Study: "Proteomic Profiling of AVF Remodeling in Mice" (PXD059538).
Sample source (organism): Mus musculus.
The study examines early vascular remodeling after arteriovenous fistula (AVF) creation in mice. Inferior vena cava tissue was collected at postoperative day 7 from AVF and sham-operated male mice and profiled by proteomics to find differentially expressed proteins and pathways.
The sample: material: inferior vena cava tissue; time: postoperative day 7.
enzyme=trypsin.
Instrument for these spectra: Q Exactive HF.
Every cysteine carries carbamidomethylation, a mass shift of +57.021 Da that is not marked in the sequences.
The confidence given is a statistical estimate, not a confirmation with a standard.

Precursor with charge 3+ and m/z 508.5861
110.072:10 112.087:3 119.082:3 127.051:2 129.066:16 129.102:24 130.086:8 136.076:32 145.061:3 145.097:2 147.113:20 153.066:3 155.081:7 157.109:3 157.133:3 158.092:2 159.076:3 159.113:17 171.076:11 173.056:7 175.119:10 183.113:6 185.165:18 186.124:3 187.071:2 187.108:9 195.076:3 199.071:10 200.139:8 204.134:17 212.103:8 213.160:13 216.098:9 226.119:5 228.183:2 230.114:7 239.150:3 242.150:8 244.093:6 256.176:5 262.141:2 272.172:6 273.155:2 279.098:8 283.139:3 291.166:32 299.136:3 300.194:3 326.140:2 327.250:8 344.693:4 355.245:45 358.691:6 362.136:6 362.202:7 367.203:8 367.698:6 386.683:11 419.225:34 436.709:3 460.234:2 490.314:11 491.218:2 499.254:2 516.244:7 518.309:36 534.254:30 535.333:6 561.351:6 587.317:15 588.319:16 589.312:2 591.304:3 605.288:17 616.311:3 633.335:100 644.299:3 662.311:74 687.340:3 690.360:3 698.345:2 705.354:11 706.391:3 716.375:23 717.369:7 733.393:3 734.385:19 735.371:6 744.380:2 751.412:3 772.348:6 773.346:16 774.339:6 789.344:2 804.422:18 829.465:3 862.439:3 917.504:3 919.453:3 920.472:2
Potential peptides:
  RVVYDTQGADGASGK (high)
Elemental formula: C63H102N20O24 | Calculated mass: 1522.7376 Da | Precursor mass error: -0.7 ppm | Bond coverage: 13 of 14 | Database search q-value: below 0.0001 | Source protein: Ras-related protein Rab-27B (Rab27b, Q99P58) | Species: Mus musculus | Order not shown by the fragments: R1-V2
Fragment annotation: 112.087 [R-NH3 immonium]; 127.051 [internal-SG-H2O]; 129.066 [internal-GA]; 129.102 [y1-H2O]; 130.086 [y1-NH3]; 136.076 [Y immonium]; 145.061 [internal-SG]; 147.113 [y1]; 159.076 [internal-AS]; 173.056 [internal-DG]; 186.124 [y2-H2O]; 187.071 [internal-AD]; 187.108 [y2-NH3]; 204.134 [y2]; 212.103 [internal-TQ-H2O]; 216.098 [internal-GAS]; 228.183 [a2]; 230.114 [internal-TQ]; 239.150 [b2-NH3]; 244.093 [internal-GAD]; 256.176 [b2]; 273.155 [y3-H2O]; 279.098 [internal-YD]; 291.166 [y3]; 327.250 [a3]; 355.245 [b3]; 358.691 [b6-H2O++]; 362.202 [y4]; 367.698 [b6++]; 386.683 [y9-H2O++]; 419.225 [y5]; 460.234 [b8++]; 490.314 [a4]; 516.244 [y6-H2O]; 518.309 [b4]; 534.254 [y6]; 605.288 [y7]; 616.311 [b5-NH3]; 633.335 [b5]; 644.299 [y8-H2O]; 662.311 [y8]; 706.391 [a6]; 716.375 [b6-H2O]; 734.385 [b6]; 773.346 [y9-NH3]; 862.439 [b7]